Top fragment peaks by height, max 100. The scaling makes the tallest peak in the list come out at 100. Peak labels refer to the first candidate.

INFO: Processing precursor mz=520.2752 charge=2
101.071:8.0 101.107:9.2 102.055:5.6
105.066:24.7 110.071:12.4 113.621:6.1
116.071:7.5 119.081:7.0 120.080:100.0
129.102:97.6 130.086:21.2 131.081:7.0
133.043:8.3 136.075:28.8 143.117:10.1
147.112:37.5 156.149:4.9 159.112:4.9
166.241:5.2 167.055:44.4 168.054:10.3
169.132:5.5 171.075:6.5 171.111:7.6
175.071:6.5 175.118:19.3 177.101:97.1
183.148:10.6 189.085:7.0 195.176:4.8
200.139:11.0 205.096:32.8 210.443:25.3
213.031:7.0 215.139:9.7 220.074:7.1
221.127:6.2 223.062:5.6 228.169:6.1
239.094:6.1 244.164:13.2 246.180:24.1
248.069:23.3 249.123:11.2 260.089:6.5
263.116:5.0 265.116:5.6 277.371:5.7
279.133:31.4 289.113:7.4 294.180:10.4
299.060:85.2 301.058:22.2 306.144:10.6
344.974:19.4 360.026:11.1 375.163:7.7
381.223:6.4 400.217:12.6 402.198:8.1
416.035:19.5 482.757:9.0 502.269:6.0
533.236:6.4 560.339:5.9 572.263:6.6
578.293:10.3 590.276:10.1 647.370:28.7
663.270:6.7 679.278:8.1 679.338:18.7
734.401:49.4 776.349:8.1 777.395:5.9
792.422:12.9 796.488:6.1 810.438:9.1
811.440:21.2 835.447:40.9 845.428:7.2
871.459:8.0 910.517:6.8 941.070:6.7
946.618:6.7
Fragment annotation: y1 +K 147.112, y2 +V 246.180, y5 +SNI 560.339, y6 +S 647.370, y7 +S 734.401, y8 +T 835.447, b2 +GF 205.096, b3 +T 306.144, y1-18 129.102, y1-17 130.086, y2-18 228.169, y9-18^2 482.757, b4-18 375.163, b7-18 663.270, b8-18 776.349, a2 177.101, internal SSN 289.113, internal SSNI 402.198, imm(K) 101.107, imm(F) 120.080
Top hit: GFTSSSNIVK
Match probability: 0.99
PTMs: none | Monoisotopic mass: 1038.5346 Da | Error: +1.2 ppm | Bond coverage: 6 of 9 | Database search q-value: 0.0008 | Protein: Coactosin-like protein (LOC116291949, A0A6P8HQV9) | Observed mass: 1038.536 Da | Order taken from the database: G1-F2, S6-I8

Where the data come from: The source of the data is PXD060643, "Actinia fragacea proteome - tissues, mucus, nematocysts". In terms of species, the sample is from Actinia fragacea. Sample conditions: extract: SDT buffer protein extract, trypsin digest. For digestion, trypsin was used. The experiment used Q Exactive HF as its mass spectrometer.